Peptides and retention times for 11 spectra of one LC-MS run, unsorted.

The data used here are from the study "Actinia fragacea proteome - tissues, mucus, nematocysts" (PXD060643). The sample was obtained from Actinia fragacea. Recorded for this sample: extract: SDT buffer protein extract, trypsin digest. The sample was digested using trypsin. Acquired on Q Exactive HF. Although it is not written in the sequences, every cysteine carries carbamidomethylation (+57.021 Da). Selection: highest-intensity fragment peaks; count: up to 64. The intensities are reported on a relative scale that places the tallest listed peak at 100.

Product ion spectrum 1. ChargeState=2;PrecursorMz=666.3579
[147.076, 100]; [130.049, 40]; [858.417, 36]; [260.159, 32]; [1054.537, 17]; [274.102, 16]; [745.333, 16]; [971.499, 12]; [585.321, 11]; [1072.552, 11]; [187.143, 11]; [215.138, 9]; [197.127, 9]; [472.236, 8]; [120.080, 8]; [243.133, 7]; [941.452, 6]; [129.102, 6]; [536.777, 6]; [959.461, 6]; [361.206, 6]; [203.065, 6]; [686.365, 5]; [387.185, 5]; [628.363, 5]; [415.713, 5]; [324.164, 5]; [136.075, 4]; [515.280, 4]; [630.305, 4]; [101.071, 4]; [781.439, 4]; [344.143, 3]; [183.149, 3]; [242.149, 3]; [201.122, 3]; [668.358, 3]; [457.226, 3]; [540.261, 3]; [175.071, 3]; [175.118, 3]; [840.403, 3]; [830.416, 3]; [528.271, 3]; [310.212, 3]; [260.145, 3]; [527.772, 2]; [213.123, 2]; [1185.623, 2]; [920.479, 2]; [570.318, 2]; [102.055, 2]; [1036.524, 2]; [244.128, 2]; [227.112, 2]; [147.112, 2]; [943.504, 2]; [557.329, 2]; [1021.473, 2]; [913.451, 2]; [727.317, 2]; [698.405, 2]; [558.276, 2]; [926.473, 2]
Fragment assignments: imm Q (101.07) | y1-NH3 (130.05) | y1 (147.08) | a2 (175.07) | internal-IT-CO (187.14) | internal-IT-H2O (197.13) | b2 (203.07) | internal-IT (215.14) | y2-H2O (242.15) | y2-NH3 (243.13) | internal-KD (244.13) | y2 (260.16) | b3 (274.10) | internal-DDI (344.14) | y3 (361.21) | b4 (387.19) | internal-DDII (457.23) | internal-LKDD (472.24) | b5 (515.28) | b10-H2O++ (527.77) | b10-H2O++ iso1 (528.27) | b10++ (536.78) | b6 (630.31) | b7-H2O (727.32) | b7 (745.33) | a8 (830.42) | b8-H2O (840.40) | b8 (858.42) | a9 (943.50) | b9 (971.50) | b10-H2O (1054.54) | b10 (1072.55) | b11 (1185.62)
Call: SDALKDDIITLQ
Reliability: 0.99
tR = 52.7 min

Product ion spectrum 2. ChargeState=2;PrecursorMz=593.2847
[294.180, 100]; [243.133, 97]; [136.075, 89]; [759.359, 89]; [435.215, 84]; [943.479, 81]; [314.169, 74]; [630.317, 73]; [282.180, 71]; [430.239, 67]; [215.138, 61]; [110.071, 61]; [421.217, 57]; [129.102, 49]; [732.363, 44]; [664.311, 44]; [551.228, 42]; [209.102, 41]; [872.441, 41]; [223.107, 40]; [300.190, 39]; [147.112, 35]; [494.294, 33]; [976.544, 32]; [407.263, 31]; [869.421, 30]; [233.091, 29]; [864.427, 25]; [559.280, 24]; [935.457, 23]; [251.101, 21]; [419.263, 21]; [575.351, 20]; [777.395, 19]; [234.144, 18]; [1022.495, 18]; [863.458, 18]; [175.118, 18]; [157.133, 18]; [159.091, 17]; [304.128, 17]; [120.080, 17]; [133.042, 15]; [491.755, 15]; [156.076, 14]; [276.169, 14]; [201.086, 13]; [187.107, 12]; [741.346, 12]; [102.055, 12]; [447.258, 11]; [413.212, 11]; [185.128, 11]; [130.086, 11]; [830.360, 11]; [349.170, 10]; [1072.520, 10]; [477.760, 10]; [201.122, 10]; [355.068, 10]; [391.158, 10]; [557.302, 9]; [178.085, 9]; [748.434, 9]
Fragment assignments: y1-H2O (129.10) | y1-NH3 (130.09) | imm Y (136.08) | y1 (147.11) | a2 (223.11) | b2-H2O (233.09) | y2 (234.14) | b2 (251.10) | b3-H2O (304.13) | y3 (349.17) | b4-H2O (391.16) | y5 (551.23) | y6 (664.31) | y7 (777.40) | y8 (864.43) | y9 (935.46) | y10 (1022.50)
Call: YSASIISDDSK
Reliability: 0.99
tR = 28.2 min

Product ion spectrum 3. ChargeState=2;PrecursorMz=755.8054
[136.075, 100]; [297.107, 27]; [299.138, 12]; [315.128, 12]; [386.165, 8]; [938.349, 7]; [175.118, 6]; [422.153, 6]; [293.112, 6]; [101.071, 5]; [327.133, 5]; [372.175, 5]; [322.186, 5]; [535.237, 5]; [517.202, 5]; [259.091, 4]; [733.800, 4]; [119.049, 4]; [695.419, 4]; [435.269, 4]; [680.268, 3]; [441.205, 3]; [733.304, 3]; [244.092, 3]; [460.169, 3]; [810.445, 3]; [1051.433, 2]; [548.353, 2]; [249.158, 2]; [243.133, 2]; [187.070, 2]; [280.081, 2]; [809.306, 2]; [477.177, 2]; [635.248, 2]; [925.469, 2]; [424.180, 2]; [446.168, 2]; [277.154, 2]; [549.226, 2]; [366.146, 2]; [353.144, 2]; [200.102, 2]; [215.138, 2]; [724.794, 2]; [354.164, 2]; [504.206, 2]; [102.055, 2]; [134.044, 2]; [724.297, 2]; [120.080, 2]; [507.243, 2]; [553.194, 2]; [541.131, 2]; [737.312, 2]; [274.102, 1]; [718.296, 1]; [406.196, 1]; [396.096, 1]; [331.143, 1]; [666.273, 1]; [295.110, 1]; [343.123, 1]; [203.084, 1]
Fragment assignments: imm Q (101.07) | imm E (102.06) | y1 (134.04) | imm Y (136.08) | b2 (187.07) | internal-QA (200.10) | internal-AM (203.08) | internal-EL-CO (215.14) | internal-EL (243.13) | internal-DQ (244.09) | internal-LY-CO (249.16) | internal-EE (259.09) | internal-LY (277.15) | internal-YE (293.11) | internal-MY (295.11) | y2 (297.11) | internal-YY-CO (299.14) | b3 (315.13) | internal-YY (327.13) | internal-QAM (331.14) | internal-EEL-H2O (354.16) | internal-AMY (366.15) | internal-EEL (372.18) | b4 (386.17) | internal-ELY (406.20) | internal-YEE (422.15) | internal-DQAM (446.17) | y3 (460.17) | b5 (517.20) | internal-YEEL (535.24) | internal-MYEE (553.19) | b6 (680.27) | b7 (809.31) | b8 (938.35) | b9 (1051.43)
Call: ADQAMYEELYYD
Reliability: 0.99
tR = 61.4 min

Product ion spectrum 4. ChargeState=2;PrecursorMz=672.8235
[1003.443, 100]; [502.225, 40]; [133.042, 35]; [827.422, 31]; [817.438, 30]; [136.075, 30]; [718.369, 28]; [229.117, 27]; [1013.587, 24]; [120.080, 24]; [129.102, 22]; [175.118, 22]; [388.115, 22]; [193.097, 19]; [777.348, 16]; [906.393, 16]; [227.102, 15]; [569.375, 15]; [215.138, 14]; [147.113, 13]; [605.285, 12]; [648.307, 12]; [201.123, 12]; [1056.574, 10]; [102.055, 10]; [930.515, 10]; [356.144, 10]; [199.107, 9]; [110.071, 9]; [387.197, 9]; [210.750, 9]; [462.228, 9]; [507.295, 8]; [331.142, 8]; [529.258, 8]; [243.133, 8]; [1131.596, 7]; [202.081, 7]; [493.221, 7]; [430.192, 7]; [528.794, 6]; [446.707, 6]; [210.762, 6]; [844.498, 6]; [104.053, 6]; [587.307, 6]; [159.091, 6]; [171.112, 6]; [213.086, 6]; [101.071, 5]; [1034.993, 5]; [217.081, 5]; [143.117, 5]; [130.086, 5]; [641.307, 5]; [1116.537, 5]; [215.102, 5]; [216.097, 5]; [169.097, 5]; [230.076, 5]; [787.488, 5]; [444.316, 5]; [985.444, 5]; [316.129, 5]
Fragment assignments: imm E (102.06) | imm W (159.09) | y1 (175.12) | a2 (201.12) | b2 (229.12) | internal-PEE (356.14) | y4 (462.23) | y8-H2O++ (493.22) | y8++ (502.23) | y5 (648.31) | y6 (777.35) | y7 (906.39) | y8 (1003.44)
Call: IDIPEEWTGER
Reliability: 0.99
tR = 51.2 min

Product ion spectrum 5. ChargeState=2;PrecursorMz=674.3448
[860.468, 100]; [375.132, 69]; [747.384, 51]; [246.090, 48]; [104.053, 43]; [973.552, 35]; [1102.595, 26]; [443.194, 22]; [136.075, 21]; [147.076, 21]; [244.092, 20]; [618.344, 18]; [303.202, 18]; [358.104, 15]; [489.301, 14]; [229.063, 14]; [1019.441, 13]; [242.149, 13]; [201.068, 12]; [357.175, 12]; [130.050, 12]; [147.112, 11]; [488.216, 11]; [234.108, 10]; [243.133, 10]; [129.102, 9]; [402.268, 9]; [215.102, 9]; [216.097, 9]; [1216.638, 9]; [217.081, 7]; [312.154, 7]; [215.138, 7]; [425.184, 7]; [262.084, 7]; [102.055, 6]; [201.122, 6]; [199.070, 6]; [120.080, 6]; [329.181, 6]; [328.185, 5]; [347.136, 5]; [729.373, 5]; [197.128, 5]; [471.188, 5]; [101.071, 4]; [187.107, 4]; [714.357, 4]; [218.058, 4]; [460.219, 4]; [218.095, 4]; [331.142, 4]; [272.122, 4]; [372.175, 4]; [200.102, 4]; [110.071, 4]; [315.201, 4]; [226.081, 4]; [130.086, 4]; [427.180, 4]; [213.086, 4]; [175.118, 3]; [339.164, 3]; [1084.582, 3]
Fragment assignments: imm E (102.06) | imm M (104.05) | y1-H2O (129.10) | y1-NH3 (130.09) | y1 (147.11) | internal-SV (187.11) | internal-ES-H2O (199.07) | internal-EI-CO (215.14) | internal-NE-CO (216.10) | internal-ES (217.08) | a2 (218.10) | internal-NE-H2O (226.08) | b2-NH3 (229.06) | internal-EI (243.13) | internal-NE (244.09) | b2 (246.09) | y3 (303.20) | internal-NEI-H2O (339.16) | a3 (347.14) | internal-NEI (357.18) | b3-NH3 (358.10) | internal-IEE (372.18) | b3 (375.13) | y4 (402.27) | a4 (460.22) | b4-NH3 (471.19) | b4 (488.22) | y5 (489.30) | y6 (618.34) | y7-H2O (729.37) | y7 (747.38) | y8 (860.47) | y9 (973.55) | y10-H2O (1084.58) | y10 (1102.60) | y11 (1216.64)
Call: MNEIIEESVGVK
Reliability: 0.99
tR = 42.6 min

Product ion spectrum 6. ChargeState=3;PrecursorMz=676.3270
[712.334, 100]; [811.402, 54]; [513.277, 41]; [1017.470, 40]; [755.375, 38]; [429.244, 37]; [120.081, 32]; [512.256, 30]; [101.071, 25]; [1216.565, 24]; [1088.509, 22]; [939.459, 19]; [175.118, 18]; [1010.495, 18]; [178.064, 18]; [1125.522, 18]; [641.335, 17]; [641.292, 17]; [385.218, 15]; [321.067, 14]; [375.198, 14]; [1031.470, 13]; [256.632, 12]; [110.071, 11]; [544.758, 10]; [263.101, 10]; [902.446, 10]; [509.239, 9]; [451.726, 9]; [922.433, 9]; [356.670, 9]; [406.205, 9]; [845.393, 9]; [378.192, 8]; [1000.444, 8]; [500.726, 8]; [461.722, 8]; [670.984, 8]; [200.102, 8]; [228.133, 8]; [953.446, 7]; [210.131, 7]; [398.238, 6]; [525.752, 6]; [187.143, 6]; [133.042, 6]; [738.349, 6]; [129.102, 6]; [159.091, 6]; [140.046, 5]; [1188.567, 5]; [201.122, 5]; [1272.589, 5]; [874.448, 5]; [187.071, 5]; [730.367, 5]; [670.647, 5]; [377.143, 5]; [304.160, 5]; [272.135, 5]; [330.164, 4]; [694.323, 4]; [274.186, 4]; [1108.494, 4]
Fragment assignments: imm Q (101.07) | imm H (110.07) | imm F (120.08) | y1 (175.12) | internal-DA (187.07) | internal-AQ (200.10) | internal-QV (228.13) | y4++ (256.63) | internal-FD (263.10) | b2 (272.14) | y2 (304.16) | y6++ (356.67) | y3 (375.20) | internal-NFD (377.14) | b6++ (378.19) | b3 (385.22) | y7++ (406.21) | b7++ (451.73) | y8-NH3++ (461.72) | b8-NH3++ (500.73) | b8++ (509.24) | y4 (512.26) | b4 (513.28) | b9++ (544.76) | y5 (641.29) | b5 (641.34) | parent-NH3+++ (670.65) | parent-NH3+++ iso1 (670.98) | y6-H2O (694.32) | y6 (712.33) | b6-NH3 (738.35) | b6 (755.38) | y7 (811.40) | a7 (874.45) | b7 (902.45) | y8-NH3 (922.43) | y8 (939.46) | b8-NH3 (1000.44) | y9 (1010.50) | b8 (1017.47) | b9 (1088.51) | y10-NH3 (1108.49) | y10 (1125.52) | a10 (1188.57) | b10 (1216.57) | y11 (1272.59)
Call: RDLQQNFDAQVAEHAER
Reliability: 0.99
tR = 31.2 min

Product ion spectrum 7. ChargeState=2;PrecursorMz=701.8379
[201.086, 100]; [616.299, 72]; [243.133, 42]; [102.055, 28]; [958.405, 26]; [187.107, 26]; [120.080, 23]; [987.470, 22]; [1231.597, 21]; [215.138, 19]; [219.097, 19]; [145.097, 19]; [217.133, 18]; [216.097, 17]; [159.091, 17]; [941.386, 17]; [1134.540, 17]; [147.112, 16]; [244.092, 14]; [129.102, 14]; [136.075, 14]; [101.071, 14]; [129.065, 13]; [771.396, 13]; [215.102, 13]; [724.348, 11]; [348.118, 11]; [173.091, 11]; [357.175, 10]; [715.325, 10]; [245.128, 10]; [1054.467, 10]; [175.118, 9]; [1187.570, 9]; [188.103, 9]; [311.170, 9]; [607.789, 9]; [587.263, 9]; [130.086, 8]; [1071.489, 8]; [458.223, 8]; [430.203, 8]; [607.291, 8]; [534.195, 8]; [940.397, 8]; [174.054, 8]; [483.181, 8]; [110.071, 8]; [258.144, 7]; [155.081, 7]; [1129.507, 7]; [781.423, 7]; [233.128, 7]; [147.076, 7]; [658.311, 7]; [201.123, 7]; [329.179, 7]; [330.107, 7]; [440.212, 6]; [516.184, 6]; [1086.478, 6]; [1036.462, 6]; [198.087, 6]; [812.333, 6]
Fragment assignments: imm Q (101.07) | imm E (102.06) | a2 (188.10) | b2-H2O (198.09) | y2-H2O (201.09) | b2 (216.10) | y2 (219.10) | b3-H2O (311.17) | b3 (329.18) | internal-NEL (357.18) | b4-H2O (440.21) | b4 (458.22) | b5 (587.26) | b6 (715.33) | b7-NH3 (812.33) | b8-H2O (940.40) | b8-NH3 (941.39) | b8 (958.41) | b9-NH3 (1054.47) | b9 (1071.49) | y10 (1187.57)
Call: NTLEEQNELLEA
Reliability: 0.99
tR = 52.1 min

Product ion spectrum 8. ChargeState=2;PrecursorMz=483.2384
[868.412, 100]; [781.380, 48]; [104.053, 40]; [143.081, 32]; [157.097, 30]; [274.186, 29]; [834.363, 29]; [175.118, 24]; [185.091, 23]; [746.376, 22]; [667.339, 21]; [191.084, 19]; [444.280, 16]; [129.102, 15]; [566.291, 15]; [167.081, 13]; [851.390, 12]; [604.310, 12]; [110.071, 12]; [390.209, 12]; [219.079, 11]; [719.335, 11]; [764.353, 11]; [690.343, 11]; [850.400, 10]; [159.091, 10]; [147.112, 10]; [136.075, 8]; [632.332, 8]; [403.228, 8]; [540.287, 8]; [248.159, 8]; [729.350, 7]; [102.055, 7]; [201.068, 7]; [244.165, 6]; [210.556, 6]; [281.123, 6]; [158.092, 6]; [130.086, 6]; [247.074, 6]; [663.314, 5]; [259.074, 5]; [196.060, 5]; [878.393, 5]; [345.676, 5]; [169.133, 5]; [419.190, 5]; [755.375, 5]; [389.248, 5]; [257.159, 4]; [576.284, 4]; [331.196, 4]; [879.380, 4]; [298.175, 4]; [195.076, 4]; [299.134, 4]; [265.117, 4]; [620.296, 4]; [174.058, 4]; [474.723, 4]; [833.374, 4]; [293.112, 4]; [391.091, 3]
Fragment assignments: imm E (102.06) | imm Y (136.08) | a2 (157.10) | y1-NH3 (158.09) | b2-H2O (167.08) | y1 (175.12) | b2 (185.09) | y2-NH3 (257.16) | internal-TY (265.12) | y2 (274.19) | b3-H2O (281.12) | internal-YE (293.11) | b3 (299.13) | y3 (403.23) | parent-NH3++ (474.72) | y4 (566.29) | y5 (667.34) | y6-NH3 (764.35) | y6 (781.38) | y7-H2O (850.40) | y7-NH3 (851.39) | y7 (868.41)
Call: PSNTYEVR
Reliability: 0.99
tR = 13.5 min

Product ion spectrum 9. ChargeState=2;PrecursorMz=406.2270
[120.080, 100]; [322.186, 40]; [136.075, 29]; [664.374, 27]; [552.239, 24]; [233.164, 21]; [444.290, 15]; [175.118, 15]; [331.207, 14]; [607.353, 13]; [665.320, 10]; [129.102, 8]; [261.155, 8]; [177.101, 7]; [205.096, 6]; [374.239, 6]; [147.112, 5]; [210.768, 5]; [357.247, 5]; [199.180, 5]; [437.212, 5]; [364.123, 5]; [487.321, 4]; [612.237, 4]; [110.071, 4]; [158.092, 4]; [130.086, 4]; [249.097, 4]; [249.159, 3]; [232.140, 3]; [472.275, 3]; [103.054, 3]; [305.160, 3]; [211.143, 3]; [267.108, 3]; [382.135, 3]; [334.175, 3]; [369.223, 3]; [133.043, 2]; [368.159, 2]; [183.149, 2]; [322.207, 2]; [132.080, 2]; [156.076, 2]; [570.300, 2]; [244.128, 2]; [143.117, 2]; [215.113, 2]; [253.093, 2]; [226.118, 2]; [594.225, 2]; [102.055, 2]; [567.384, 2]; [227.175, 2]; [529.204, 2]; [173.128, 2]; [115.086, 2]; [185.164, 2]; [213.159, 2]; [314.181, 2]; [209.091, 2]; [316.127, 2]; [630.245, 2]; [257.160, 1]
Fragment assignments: imm F (120.08) | imm Y (136.08) | y1-NH3 (158.09) | y1 (175.12) | a2 (177.10) | internal-LV-CO (185.16) | b2 (205.10) | internal-LV (213.16) | y2-NH3 (215.11) | y2 (232.14) | y3-NH3 (314.18) | y3 (331.21) | internal-GYL (334.18) | b3 (368.16) | y4 (444.29) | y5 (607.35) | y6 (664.37)
Call: FGYLVGR
Reliability: 0.99
tR = 35.8 min

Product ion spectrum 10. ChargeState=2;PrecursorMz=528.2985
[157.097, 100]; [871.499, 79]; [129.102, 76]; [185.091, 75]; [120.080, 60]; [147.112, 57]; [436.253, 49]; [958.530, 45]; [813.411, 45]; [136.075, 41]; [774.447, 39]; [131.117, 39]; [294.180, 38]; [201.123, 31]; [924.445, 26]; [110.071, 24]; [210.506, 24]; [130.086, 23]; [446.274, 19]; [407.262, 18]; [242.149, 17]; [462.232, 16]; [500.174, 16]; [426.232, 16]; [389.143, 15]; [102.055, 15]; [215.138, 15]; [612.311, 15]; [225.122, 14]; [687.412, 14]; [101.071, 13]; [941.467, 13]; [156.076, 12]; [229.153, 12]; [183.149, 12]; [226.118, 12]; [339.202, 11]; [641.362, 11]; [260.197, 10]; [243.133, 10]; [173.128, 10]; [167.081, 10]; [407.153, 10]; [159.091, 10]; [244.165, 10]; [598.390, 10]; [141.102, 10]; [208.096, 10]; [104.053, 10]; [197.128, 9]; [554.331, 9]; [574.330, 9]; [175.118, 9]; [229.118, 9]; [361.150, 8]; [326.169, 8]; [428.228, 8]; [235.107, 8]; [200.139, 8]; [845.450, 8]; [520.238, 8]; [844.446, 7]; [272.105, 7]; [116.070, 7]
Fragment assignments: imm Q (101.07) | y1-H2O (129.10) | y1-NH3 (130.09) | y1 (147.11) | a2 (157.10) | imm W (159.09) | b2-H2O (167.08) | b2 (185.09) | y2 (260.20) | internal-PSIQ (426.23) | internal-IQW (428.23) | y7++ (436.25) | y3 (446.27) | y4 (574.33) | internal-PSIQW (612.31) | y5 (687.41) | y6 (774.45) | y7 (871.50) | y8 (958.53)
Call: PSPSIQWLK
Reliability: 0.99
tR = 45.7 min

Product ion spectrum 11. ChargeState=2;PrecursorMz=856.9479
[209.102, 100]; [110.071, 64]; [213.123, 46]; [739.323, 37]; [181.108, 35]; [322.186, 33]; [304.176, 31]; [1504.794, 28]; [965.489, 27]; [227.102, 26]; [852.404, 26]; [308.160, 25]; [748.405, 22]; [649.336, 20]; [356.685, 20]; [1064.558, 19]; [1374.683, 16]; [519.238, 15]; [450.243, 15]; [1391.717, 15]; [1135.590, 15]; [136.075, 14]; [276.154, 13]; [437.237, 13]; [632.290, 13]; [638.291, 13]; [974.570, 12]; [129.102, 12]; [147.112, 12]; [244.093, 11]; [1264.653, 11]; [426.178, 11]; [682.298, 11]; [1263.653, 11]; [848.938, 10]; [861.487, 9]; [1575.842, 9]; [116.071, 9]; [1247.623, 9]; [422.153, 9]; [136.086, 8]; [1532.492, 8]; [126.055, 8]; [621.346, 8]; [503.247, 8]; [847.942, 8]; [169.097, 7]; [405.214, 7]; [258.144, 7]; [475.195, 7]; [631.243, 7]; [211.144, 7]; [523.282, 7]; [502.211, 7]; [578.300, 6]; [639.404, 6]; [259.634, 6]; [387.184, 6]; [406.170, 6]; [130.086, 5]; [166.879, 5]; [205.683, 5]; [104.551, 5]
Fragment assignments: imm H (110.07) | y1-H2O (129.10) | y1-NH3 (130.09) | imm Y (136.08) | y1 (147.11) | a2 (181.11) | b2 (209.10) | internal-NE (244.09) | y2-H2O (258.14) | y2 (276.15) | b3-H2O (304.18) | b3 (322.19) | y3-H2O (387.18) | b4 (450.24) | y4-NH3 (502.21) | y4 (519.24) | b5 (578.30) | a6 (621.35) | b6 (649.34) | y5 (682.30) | y6 (739.32) | b7 (748.41) | parent-H2O++ (847.94) | y7 (852.40) | b8 (861.49) | y8 (965.49) | b9 (974.57) | y9 (1064.56) | y10 (1135.59) | y11 (1263.65) | y11 iso1 (1264.65) | y12-NH3 (1374.68) | y12 (1391.72) | y13 (1504.79) | y14 (1575.84)
Call: HAIQQAVLLGYNEEK
Reliability: 0.99
tR = 36.5 min